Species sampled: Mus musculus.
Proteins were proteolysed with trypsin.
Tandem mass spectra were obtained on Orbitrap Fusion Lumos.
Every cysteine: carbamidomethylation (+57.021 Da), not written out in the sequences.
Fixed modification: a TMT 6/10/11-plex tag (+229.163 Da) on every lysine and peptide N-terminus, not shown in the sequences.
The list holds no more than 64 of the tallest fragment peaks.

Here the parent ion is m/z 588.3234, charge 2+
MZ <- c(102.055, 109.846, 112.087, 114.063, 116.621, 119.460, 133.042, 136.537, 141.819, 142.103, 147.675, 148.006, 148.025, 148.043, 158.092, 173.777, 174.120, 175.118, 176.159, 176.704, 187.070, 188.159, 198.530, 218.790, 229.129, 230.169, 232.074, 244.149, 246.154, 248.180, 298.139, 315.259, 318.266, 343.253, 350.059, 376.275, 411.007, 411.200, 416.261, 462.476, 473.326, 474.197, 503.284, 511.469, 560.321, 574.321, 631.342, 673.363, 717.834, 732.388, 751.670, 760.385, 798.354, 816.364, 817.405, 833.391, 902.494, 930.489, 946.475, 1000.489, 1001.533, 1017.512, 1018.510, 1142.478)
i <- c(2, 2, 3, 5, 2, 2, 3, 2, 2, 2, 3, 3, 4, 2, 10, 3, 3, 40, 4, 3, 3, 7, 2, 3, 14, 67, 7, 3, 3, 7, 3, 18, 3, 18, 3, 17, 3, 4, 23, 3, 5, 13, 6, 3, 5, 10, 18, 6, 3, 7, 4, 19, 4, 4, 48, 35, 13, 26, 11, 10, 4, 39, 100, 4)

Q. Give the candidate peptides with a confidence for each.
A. ICAGEGLAR
How sure: very strong, 99%

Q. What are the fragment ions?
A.
| m/z | ion |
|---|---|
| 175.118 | y1 |
| 246.154 | y2 |
| 416.261 | y4 |
| 673.363 | y7 |
| 833.391 | y8 |
| 343.253 | b1 |
| 503.284 | b2 |
| 574.321 | b3 |
| 631.342 | b4 |
| 760.385 | b5 |
| 817.405 | b6 |
| 930.489 | b7 |
| 1001.533 | b8 |
| 158.092 | y1-17 |
| 229.129 | y2-17 |
| 816.364 | y8-17 |
| 315.259 | a1 |
| 732.388 | a5 |
| 902.494 | a7 |
| 187.070 | int(GE) |
| 232.074 | int(CA) |
| 102.055 | immonium E |
| 112.087 | immonium R-17 |
| 133.042 | immonium C(cam) |
| 230.169 | whole tag |

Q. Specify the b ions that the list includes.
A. b1, b2, b3, b4, b5, b6, b7 and b8.

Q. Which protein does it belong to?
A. Cytochrome P450 2C37 (Cyp2c37, P56654), residues 434 to 442; the same sequence is also encoded elsewhere (other genes: 3).

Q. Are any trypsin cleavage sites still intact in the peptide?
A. None.

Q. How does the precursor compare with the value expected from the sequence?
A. Theoretical m/z 588.3238; mass error -0.8 ppm.